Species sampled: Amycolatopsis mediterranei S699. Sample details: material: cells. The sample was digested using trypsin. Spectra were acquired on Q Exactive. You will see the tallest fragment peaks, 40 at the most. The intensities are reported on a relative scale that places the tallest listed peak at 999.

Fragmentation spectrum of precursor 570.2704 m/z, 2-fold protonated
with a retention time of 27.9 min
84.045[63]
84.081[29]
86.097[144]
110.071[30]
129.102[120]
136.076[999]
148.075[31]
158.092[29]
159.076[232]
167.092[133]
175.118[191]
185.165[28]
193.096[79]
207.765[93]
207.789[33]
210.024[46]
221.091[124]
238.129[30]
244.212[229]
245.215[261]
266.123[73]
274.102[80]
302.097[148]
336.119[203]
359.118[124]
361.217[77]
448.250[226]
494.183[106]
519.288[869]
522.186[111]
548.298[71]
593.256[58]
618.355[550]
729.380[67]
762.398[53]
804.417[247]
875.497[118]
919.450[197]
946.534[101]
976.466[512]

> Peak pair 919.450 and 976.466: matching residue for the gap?
The observed gap, 57.016, agrees with the residue mass of glycine (G), 57.021.

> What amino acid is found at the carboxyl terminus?
The residue is arginine (R).

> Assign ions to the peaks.
immonium Y = 136.076; y5 = 519.288; y6 = 618.355; y9 = 976.466; y7 = 804.417; internal-AS = 159.076; y4 = 448.250; b3 = 336.119; y8 = 919.450; y1 = 175.118; internal-DE[Carbamidomethyl] = 302.097; b2 = 221.091; internal-GDE[Carbamidomethyl] = 359.118; b4 = 522.186; a4 = 494.183; internal-DE[Carbamidomethyl]-CO = 274.102; a2 = 193.096; y3 = 361.217; y1-NH3 = 158.092

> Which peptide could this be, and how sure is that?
{"YGDE[Carbamidomethyl]VASSVR": 0.90}

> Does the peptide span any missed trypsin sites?
No missed cleavages.

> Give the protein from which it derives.
Triosephosphate isomerase (tpiA, A0A9R0U818), residues 203 to 212.

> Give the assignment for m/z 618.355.
m/z 618.355 is due to y6, that is, the last 6 residues (VASSVR), charge 1+.